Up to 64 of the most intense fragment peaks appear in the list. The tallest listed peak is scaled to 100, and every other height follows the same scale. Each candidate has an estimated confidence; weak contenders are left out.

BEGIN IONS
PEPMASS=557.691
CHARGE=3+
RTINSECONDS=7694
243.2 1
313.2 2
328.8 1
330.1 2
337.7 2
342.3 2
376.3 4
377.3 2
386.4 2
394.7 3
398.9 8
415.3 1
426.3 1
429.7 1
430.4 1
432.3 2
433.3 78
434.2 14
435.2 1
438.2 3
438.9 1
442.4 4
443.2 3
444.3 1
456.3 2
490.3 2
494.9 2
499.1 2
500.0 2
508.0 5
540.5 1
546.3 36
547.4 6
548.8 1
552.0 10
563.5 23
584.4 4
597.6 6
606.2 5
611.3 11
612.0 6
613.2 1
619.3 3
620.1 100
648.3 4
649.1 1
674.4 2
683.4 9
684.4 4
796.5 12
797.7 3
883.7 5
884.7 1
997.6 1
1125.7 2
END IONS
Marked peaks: 376.3 [y_1 +K(+229.16)], 433.3 [y_2 +G], 546.3 [y_3 +I], 674.4 [y_4 +Q], 394.7 [y_5 2+ +N], 438.2 [y_6 2+ +S], 584.4 [b_3 +(+229.16)-ILQ], 683.4 [b_4 +V], 796.5 [b_5 +L], 398.9 [b_5 2+], 883.7 [b_6 +S], 442.4 [b_6 2+], 997.6 [b_7 +N], 563.5 [b_8 2+ +Q], 620.1 [b_9 2+ +I], 648.3 [b_10 2+ +G], 490.3 [b_7-H2O 2+], 611.3 [b_9-H2O 2+ or b_9-NH3 2+], 552.0 [precursor-H2O 3+], 434.2 [y_2 isotope], 547.4 [y_3 isotope], 684.4 [b_4 isotope], 797.7 [b_5 isotope], 884.7 [b_6 isotope]
Interpretation: (+229.16)-ILQVLSNQIGK(+229.16)
How sure: confident
Modified residues: a TMT 6/10/11-plex tag on the N-terminus and a TMT 6/10/11-plex tag on K11 | Elemental formula: C70[13C]8H137N17[15N]2O20 | Monoisotopic mass: 1670.0496 Da | Backbone bonds with an ion: 8 of 10 | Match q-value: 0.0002 | Taxon: Paratrimastix pyriformis | Observed mass: 1670.051 Da

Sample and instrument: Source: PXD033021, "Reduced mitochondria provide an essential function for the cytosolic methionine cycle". Taxon: Paratrimastix pyriformis. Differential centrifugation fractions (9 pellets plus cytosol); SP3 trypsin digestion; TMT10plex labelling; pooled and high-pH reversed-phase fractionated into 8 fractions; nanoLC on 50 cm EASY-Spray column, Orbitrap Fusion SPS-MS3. Peptides were generated by digestion with trypsin. Fragmentation by CID; spectra measured on Orbitrap Fusion. Fragments were measured at unit resolution, so match them within 0.5 m/z.